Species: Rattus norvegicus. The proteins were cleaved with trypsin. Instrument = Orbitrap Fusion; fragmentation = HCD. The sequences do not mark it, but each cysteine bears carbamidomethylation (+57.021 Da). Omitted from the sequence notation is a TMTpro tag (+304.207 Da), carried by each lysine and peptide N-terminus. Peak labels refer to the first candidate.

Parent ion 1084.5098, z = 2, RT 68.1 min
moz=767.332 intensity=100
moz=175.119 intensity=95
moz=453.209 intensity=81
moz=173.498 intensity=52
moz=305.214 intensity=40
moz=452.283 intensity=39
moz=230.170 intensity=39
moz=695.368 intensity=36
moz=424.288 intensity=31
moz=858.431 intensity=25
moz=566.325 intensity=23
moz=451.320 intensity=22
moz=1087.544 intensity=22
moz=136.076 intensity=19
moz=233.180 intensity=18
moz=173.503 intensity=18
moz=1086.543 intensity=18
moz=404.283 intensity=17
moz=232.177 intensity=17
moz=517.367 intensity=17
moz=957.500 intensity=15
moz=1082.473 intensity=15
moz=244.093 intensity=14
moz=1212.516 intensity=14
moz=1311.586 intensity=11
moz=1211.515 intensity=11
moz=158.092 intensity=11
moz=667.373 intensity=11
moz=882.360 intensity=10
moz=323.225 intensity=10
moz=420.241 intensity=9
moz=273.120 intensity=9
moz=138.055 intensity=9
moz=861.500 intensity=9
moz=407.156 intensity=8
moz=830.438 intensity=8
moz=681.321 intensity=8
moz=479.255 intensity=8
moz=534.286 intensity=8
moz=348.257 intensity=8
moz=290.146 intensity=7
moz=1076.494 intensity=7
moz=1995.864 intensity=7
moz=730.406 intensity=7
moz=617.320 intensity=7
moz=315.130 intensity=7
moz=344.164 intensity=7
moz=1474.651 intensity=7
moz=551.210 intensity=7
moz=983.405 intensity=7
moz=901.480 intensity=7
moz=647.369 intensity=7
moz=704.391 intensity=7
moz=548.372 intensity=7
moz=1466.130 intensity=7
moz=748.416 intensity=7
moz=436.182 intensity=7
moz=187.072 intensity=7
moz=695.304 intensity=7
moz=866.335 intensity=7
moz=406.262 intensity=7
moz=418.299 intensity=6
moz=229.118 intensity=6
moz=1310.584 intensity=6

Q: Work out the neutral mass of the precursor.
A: By the relation M = (m/z − 1.00728) × 2, M is 2167.005 Da.

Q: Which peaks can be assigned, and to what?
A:
175.119 → y1 +R
290.146 → y2 +D
453.209 → y3 +Y
767.332 → y6 +AQD
882.360 → y7 +D
983.405 → y8 +T
1082.473 → y9 +V
1211.515 → y10 +E
1310.584 → y11 +V
452.283 → b1 +F
566.325 → b2 +N
695.368 → b3 +E
858.431 → b4 +Y
957.500 → b5 +V
1086.543 → b6 +E
158.092 → y1-NH3
273.120 → y2-NH3
436.182 → y3-NH3
551.210 → y4-NH3
424.288 → a1
667.373 → a3
830.438 → a4
187.072 → internal-DA
229.118 → internal-VE
244.093 → internal-NE
315.130 → internal-DAQ
407.156 → internal-NEY
136.076 → immonium Y
305.214 → whole tag
1087.544 → b6 13C
1212.516 → y10 13C

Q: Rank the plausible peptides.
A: FNEYVEVTDAQDYDR (prob. 99%)

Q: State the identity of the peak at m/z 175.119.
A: Ion y1 is the peak at m/z 175.119: the last residue (R), charge 1+.

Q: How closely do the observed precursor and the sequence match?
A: We calculate m/z 1084.5088, so the error is +0.9 ppm.

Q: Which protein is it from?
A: Phosphatase and actin regulator 4 (Phactr4, A0A8I6AQY6), residues 667 to 681; number of other genes with the same peptide: 1.